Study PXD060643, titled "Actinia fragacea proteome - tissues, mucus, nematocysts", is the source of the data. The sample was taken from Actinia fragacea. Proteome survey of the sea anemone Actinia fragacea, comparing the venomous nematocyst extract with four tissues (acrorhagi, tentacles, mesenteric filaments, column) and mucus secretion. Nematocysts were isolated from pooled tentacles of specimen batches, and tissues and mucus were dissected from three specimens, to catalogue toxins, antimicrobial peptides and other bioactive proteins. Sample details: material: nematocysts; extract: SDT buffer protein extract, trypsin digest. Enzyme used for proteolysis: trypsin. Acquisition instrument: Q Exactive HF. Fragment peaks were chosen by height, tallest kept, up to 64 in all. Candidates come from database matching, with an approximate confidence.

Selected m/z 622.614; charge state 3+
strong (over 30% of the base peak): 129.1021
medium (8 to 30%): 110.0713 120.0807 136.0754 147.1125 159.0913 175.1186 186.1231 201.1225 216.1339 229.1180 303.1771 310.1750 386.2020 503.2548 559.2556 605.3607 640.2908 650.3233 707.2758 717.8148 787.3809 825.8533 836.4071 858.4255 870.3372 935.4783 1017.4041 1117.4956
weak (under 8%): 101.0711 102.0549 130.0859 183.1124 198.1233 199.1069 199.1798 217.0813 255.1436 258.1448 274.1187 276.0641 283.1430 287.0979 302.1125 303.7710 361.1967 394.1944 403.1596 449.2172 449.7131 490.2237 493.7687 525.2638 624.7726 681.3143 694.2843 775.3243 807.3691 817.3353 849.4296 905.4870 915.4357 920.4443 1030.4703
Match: SKTDWMSDQHFAEQR (prob. 99%)
Elemental formula: C79H116N24O27S
Intensity explained: 40%
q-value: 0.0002
Protein: Arachidonate 5-lipoxygenase-like (LOC116304967, A0A6P8IUB4)
Residues: 152-166
Neutral mass: 1864.820 Da
Residues whose order the peaks leave open: S1-K2, D4-W5
Peak assignments: 175.1186 y1, 303.1771 y2, 503.2548 y4, 650.3233 y5, 787.3809 y6, 394.1944 y6^2, 915.4357 y7, 1030.4703 y8, 1117.4956 y9, 559.2556 y9^2, 624.7726 y10^2, 775.3243 y12^2, 825.8533 y13^2, 216.1339 b2, 717.8148 b12^2, 449.2172 y7-H2O^2, 449.7131 y7-NH3^2, 817.3353 y13-NH3^2, 198.1233 b2-H2O, 199.1069 b2-NH3, 403.1596 internal TDW, 101.0711 imm. Q, 102.0549 imm. E, 110.0713 imm. H, 120.0807 imm. F, 159.0913 imm. W